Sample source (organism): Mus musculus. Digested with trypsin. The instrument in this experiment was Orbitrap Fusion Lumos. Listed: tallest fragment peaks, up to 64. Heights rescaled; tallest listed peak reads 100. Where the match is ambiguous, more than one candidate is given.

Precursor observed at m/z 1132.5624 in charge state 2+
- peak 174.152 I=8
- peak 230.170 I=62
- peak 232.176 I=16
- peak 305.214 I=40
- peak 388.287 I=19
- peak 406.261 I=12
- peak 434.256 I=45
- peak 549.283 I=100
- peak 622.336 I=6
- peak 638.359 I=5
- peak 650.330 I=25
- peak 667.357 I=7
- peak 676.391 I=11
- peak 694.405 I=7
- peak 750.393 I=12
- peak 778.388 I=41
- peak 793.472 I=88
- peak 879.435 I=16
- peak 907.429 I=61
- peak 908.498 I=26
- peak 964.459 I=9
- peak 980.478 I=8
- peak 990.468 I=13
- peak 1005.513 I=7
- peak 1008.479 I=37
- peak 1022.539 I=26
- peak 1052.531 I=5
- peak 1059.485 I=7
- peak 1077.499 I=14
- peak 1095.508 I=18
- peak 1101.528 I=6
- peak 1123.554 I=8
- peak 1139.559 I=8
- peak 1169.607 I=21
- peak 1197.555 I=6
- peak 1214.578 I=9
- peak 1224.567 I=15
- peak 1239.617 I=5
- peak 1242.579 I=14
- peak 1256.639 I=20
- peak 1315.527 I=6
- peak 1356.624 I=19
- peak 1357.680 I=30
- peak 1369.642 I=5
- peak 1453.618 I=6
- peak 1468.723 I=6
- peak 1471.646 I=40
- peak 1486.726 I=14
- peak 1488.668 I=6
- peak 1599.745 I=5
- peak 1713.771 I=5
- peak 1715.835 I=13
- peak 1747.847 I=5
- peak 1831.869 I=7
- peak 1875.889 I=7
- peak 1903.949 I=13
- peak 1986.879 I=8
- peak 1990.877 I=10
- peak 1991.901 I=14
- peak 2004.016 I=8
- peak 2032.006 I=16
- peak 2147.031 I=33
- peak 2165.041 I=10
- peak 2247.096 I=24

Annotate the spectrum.
b2+ 549.28, y4+ 793.47, b5+ 907.43, b1+ 434.26, b4+ 778.39, b10+ 1471.65, cleaved tag 305.21, b6+ 1008.48, b13+ 2147.03, y9+ 1357.68, y5+ 908.50, y6+ 1022.54, b3+ 650.33, y7+ 1169.61, y8+ 1256.64, b9+ 1356.62, b7+ 1095.51, a5+ 879.44, b12+ 2032.01, b8-H2O+ 1224.57, y10+ 1486.73, b7-H2O+ 1077.50, b8+ 1242.58, b11+ 1903.95, b6-H2O+ 990.47, y12+ 1715.84, a1+ 406.26, a4+ 750.39, internal DK(tmtpro)Q 676.39, a8+ 1214.58, p-H2O++ 1123.55, a12+ 2004.02, a6+ 980.48, y6-NH3+ 1005.51, a3+ 622.34, y10-H2O+ 1468.72, y8-NH3+ 1239.62

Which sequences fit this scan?
1) (tmtpro)-EDTQETSFNDK(tmtpro)QDV (confidence 0.99)